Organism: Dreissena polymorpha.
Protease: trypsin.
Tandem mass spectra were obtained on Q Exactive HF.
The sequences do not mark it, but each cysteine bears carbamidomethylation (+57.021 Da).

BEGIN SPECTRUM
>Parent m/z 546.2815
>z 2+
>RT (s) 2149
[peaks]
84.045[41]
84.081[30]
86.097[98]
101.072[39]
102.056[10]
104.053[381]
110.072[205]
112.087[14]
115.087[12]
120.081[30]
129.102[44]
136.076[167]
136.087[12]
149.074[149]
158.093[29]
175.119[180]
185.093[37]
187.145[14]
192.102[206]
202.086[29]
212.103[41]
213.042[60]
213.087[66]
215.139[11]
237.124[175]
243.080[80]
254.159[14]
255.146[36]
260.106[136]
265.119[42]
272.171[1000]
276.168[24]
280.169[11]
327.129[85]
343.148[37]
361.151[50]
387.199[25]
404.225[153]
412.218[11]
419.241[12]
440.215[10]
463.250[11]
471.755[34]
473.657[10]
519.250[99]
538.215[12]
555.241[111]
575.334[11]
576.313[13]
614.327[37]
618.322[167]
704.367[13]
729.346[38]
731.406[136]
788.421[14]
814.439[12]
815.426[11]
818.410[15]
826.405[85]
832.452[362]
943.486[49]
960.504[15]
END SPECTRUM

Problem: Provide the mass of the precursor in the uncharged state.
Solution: That works out to 1090.548 Da: (m/z − 1.00728) × 2.

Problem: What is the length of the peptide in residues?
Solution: It contains 9 residues.

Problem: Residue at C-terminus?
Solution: Arginine, i.e. R.

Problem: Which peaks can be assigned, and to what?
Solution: 175.12 y1 +R | 276.17 y2 +T | 404.23 y3 +Q | 519.25 y4 +D | 618.32 y5 +V | 731.41 y6 +L | 832.45 y7 +T | 960.50 y8 +Q | 260.11 b2 +MQ | 361.15 b3 +T | 158.09 y1-NH3 | 387.20 y3-NH3 | 814.44 y7-H2O | 815.43 y7-NH3 | 943.49 y8-NH3 | 471.76 y8-H2O^2 | 243.08 b2-NH3 | 343.15 b3-H2O | 187.15 int. TL-CO | 215.14 int. TL | 84.05 immonium Q-NH3 | 86.10 immonium L/I | 101.07 immonium Q | 104.05 immonium M | 112.09 immonium R-NH3

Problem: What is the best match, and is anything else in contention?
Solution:
* MQTLVDQTR: 0.99

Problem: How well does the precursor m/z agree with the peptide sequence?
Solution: The error is +4.0 ppm relative to the theoretical m/z of 546.2793.

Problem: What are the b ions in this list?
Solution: b2 and b3.